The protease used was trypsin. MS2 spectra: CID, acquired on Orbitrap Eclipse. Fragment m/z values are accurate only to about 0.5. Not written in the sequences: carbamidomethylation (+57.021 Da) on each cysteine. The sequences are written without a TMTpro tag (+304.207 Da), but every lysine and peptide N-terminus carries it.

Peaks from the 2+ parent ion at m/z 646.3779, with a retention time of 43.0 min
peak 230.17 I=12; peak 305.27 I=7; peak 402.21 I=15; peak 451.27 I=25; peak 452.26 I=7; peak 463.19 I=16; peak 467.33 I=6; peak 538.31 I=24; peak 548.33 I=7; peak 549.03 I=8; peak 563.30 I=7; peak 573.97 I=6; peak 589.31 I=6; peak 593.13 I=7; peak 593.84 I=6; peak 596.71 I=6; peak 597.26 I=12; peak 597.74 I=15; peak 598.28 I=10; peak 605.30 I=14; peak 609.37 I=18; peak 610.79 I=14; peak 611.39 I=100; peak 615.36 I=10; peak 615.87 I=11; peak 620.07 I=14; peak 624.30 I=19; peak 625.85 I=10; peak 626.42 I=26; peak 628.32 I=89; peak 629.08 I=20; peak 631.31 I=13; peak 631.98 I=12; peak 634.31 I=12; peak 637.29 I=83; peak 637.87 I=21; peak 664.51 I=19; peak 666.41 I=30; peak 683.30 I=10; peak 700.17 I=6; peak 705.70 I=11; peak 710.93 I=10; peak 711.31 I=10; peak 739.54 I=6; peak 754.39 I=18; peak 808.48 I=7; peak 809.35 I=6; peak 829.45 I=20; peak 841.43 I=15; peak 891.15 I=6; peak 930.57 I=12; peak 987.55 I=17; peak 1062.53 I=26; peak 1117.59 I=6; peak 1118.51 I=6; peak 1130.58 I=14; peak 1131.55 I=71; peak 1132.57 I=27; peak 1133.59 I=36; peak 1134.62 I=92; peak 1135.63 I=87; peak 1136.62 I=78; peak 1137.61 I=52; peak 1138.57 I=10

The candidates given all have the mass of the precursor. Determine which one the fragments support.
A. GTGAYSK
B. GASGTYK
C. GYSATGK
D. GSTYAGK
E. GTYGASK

GTYGASK, listed as E. The counts of b and y ions that match are 7 for A, 3 for B, 5 for C, 3 for D and 11 for E.

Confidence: 99%
Peak identities: y_1 +K at 451.27, y_2 +S at 538.31, y_3 +A at 609.37, y_4 +G at 666.41, y_5 +Y at 829.45, y_6 +T at 930.57, b_2 +GT at 463.19, b_3 +Y at 626.42, b_4 +G at 683.30, b_5 +A at 754.39, b_6 +S at 841.43, precursor-18(2+) at 637.29, y_1 iso1 at 452.26